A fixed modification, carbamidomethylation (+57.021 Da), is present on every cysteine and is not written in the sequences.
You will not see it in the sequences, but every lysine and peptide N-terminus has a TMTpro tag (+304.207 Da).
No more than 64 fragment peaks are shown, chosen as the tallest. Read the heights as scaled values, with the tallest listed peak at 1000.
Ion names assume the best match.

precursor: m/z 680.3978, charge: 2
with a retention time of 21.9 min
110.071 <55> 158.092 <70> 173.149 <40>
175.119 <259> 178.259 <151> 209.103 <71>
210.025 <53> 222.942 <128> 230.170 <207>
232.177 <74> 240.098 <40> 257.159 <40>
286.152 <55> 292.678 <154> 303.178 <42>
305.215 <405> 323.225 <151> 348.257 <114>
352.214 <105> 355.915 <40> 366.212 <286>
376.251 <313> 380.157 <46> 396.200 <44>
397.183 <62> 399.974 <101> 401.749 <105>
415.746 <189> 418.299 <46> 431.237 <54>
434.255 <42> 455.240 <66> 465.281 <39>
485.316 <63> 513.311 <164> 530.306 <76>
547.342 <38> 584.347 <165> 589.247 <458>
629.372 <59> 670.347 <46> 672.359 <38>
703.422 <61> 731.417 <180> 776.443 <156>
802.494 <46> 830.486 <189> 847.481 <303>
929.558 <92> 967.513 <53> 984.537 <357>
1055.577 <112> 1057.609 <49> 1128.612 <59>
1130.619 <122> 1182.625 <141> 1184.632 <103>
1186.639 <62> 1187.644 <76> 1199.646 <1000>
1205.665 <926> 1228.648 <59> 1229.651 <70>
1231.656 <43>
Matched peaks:
imm H 110.071
y1-NH3 158.092
y1 175.119
y2-NH3 286.152
y2 303.178
whole tag 305.215
a1 348.257
b4^2 366.212
b1 376.251
b5^2 415.746
y3 431.237
int(HAFV) 455.240
b6^2 465.281
a2 485.316
b2 513.311
y4 530.306
b3 584.347
y5 629.372
a4 703.422
b4 731.417
y6 776.443
a5 802.494
b5 830.486
y7 847.481
b6 929.558
y8-NH3 967.513
y8 984.537
b7 1057.609
Likeliest peptide: AHAFVVQQR
Estimated confidence: 0.99
Mods: only the fixed ones; Intensity explained: 44%; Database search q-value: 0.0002; Protein: Plectin (Plec, Q9QXS1); Location: 2198-2206; Protein's organism: Mus musculus; Precursor neutral mass: 1358.781 Da; Stretches of unproven order: none

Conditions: The sample analysed here came from Mus musculus. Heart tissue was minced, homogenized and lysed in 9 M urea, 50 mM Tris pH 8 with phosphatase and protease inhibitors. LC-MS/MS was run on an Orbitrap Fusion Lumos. Sample conditions: material: heart. Peptides were generated by digestion with trypsin. Instrument = Orbitrap Fusion Lumos; fragmentation = HCD.